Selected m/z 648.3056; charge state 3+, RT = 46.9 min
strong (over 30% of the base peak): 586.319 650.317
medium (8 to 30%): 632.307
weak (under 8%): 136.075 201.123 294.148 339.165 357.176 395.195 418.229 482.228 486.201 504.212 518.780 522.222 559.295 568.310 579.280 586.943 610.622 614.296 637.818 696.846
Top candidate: [+42.0106]-AAGGDHGSPDSYRSPLASR
Confidence: 60%
Interpreted peaks: 518.780 y9^2, 696.846 y13^2, 586.943 y17^3, 610.622 y18^3, 136.075 imm(Y)

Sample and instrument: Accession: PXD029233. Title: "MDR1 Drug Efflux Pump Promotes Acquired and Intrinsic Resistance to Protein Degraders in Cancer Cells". The analysed material came from Homo sapiens. Conditions of this sample: strain: SUM159; material: cancer cells; resistance: MZ1-resistant; extract: total proteome. The peptides come from proteins digested with trypsin. The technique used to fragment the peptides was HCD.